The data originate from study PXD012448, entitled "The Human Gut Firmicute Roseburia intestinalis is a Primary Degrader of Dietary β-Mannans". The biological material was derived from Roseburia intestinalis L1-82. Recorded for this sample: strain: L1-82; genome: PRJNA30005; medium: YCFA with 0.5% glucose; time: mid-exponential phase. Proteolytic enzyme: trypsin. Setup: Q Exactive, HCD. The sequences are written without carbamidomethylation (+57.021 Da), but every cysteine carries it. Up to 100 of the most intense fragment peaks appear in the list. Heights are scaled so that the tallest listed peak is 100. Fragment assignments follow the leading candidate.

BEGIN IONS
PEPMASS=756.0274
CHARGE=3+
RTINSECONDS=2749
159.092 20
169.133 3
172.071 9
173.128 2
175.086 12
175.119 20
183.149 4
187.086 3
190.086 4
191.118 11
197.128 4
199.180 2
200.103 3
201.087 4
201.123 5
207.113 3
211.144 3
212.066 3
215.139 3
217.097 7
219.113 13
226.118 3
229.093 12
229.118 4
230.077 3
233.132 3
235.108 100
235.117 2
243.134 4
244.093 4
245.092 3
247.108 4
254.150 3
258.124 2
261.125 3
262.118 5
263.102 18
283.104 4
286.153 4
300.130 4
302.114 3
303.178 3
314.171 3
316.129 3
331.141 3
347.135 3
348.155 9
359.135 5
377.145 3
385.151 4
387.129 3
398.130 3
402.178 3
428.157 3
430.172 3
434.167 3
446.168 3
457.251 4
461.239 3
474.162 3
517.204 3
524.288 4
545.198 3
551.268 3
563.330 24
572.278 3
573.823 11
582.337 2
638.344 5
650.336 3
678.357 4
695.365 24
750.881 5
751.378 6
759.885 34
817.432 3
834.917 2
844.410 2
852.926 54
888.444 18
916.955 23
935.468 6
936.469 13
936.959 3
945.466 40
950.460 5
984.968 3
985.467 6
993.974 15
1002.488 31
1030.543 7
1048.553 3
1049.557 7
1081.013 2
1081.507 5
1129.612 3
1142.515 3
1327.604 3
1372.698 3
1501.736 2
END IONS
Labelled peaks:
175.12 → y1
303.18 → y2
563.33 → y4
678.36 → y5
524.29 → y8++
573.82 → y9++
638.34 → y10++
695.37 → y11++
759.89 → y12++
852.93 → y13++
888.44 → y14++
916.96 → y15++
945.47 → y16++
1002.49 → y17++
263.10 → b2
377.15 → b3
434.17 → b4
286.15 → y2-NH3
817.43 → y6-NH3
1030.54 → y8-NH3
1129.61 → y9-NH3
1372.70 → y11-NH3
1501.74 → y12-NH3
750.88 → y12-H2O++
751.38 → y12-NH3++
844.41 → y13-NH3++
936.47 → y16-H2O++
936.96 → y16-NH3++
993.97 → y17-NH3++
245.09 → b2-H2O
359.14 → b3-H2O
474.16 → b5-NH3
545.20 → b6-NH3
235.11 → a2
172.07 → internal NG
201.12 → internal EV-CO
229.09 → internal NGG
229.12 → internal EV
244.09 → internal EN
258.12 → internal AW
262.12 → internal FN
300.13 → internal NGGA
316.13 → internal WE
430.17 → internal WEN
159.09 → immonium W
Sequence: DFNGGAWENEVNVRDFIQR (prob. 0.99)
Mods: none
Elemental formula: C99H144N30O32
Bonds covered: 14 of 18
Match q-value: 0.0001
Protein match: Formate acetyltransferase (pflB, C7G8N9)
Species: Roseburia intestinalis
Observed mass: 2265.060 Da
Stretches of unproven order: D1-F2, N12-R14, F16-I17
Looks chimeric with: FAELLGEVVTDSTK/2 at m/z 754.90, with b2 219.11, b3 348.16, b4 461.24, y5 551.27, y6 650.34, y9 935.47, y10 1048.55